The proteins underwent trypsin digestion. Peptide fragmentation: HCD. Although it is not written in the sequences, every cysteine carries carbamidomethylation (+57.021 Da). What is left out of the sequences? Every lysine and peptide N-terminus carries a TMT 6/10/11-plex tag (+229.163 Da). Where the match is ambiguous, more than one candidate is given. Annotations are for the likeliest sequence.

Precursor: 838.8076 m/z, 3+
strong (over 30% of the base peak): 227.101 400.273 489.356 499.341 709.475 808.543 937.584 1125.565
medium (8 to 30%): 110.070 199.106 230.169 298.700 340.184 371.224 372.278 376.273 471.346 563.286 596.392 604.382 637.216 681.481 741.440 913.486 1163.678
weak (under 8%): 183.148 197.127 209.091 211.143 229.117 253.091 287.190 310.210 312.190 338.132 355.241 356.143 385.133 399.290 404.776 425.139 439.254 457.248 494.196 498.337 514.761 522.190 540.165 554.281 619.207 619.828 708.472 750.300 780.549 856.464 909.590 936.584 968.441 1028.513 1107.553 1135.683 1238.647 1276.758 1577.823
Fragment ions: 376.273 [y1 +K] | 489.356 [y2 +L] | 604.382 [y3 +D] | 741.440 [y4 +H] | 371.224 [y4 2+] | 856.464 [y5 +D] | 913.486 [y6 +G] | 457.248 [y6 2+] | 1028.513 [y7 +D] | 514.761 [y7 2+] | 1125.565 [y8 +P] | 563.286 [y8 2+] | 1238.647 [y9 +L] | 619.828 [y9 2+] | 1577.823 [y12 +PEI] | 287.190 [b1 +G] | 400.273 [b2 +I] | 499.341 [b3 +V] | 596.392 [b4 +P] | 709.475 [b5 +I] | 808.543 [b6 +V] | 937.584 [b7 +E] | 1163.678 [b9 +PE] | 1276.758 [b10 +I] | 1107.553 [y8-H2O] | 554.281 [y8-H2O 2+] | 372.278 [a2] | 471.346 [a3] | 681.481 [a5] | 780.549 [a6] | 909.590 [a7] | 1135.683 [a9] | 183.148 [internal PI-CO] | 197.127 [internal VP] | 199.106 [internal EP-CO] | 209.091 [internal EP-H2O] | 211.143 [internal PI] | 227.101 [internal EP] | 229.117 [internal VE] | 253.091 [internal DH] | 310.210 [internal IVP] | 338.132 [internal EPE-H2O] | 340.184 [internal PEI] | 356.143 [internal EPE] | 385.133 [internal PDGD] | 425.139 [internal DGDH] | 439.254 [internal PIVE] | 522.190 [internal PDGDH] | 637.216 [internal PDGDHD] | 110.070 [imm. H] | 230.169 [whole tag]
Ranked matches:
1. GIVPIVEPEILPDGDHDLK 99%
Monoisotopic mass: 2513.4147 Da
Share of listed intensity explained: 93%
Cleavages seen: 17 of 18
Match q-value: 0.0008
Peptide ends: one end was not made by the enzyme
Residues the ladder does not order: P8-E9